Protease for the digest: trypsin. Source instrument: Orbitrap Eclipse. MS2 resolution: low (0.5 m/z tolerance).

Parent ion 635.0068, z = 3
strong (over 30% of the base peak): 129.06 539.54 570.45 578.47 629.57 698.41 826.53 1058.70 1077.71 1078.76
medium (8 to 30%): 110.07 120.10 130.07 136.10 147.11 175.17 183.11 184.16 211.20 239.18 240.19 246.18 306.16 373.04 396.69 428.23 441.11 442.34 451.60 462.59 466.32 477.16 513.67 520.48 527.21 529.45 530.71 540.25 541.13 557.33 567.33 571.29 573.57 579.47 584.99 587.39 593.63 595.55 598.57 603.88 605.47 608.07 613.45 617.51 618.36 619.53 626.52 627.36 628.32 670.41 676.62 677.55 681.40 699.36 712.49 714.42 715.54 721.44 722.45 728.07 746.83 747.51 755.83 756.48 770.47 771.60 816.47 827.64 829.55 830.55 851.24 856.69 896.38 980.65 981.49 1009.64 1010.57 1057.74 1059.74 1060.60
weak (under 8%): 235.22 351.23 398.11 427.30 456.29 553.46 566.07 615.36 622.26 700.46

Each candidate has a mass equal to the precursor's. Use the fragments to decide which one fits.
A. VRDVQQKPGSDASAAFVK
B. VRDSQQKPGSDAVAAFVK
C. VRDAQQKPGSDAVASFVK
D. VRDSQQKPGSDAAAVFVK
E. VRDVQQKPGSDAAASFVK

C fits best. Looking at matched b and y ions, we get 11 for A, 7 for B, 18 for C, 8 for D and 14 for E.

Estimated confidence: firm, 99%
Marked peaks: y_1 (147.11), y_2 (246.18), y_7 (721.44), y_11 (1077.71), y_11²⁺ (539.54), b_4 (442.34), b_5 (570.45), b_6 (698.41), b_7 (826.53), b_14²⁺ (712.49), b_16²⁺ (829.55), b_2-NH3 (239.18), b_6-NH3 (681.40), b_2²⁺ or y_1-H2O (129.06), y_9²⁺ or b_8²⁺ (462.59), y_10 or b_9 (980.65), imm. F (120.10), b_6 isotope (699.36), b_7 isotope (827.64), y_11 isotope (1078.76)